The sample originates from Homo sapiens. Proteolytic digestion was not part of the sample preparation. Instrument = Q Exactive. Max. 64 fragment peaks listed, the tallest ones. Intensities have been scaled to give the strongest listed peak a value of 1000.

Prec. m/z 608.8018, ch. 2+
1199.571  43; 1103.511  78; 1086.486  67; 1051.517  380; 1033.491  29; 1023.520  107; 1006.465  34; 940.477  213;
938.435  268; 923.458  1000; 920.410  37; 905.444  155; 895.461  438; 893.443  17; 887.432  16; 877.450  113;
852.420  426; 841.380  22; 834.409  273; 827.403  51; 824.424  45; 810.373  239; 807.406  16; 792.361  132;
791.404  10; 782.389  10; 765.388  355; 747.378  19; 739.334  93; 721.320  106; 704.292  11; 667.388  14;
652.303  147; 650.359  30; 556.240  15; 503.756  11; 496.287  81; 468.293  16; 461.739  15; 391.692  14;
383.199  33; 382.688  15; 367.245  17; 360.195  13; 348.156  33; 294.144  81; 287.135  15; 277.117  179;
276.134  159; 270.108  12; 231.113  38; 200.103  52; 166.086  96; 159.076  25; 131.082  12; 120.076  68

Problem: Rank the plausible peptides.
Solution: LPREPGDSAQF - 99%

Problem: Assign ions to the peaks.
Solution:
131.082: internal SA-28
159.076: internal SA
166.086: y1
200.103: internal AQ
270.108: internal PGD
276.134: y2-18
277.117: y2-17
287.135: internal SAQ
294.144: y2
348.156: y3-17
367.245: b3
383.199: b7(2+)
468.293: a4
496.287: b4
556.240: internal PGDSAQ
650.359: b6
652.303: internal PREPGD
704.292: y7-17
721.320: y7
747.378: b7-18
765.388: b7
824.424: a8
834.409: b8-18
852.420: b8
895.461: a9
905.444: b9-18
923.458: b9
1006.465: y9
1023.520: a10
1051.517: b10
1086.486: y10-17
1103.511: y10

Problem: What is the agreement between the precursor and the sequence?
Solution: +0.5 ppm, based on a calculated m/z of 608.8015.

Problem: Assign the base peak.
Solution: m/z 923.458: b9, the first 9 residues (LPREPGDSA), charge 1+.

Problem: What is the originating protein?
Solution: Protein fem-1 homolog A (FEM1A, Q9BSK4), residues 481 to 491.

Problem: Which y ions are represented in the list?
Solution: y1, y2, y7, y9 and y10.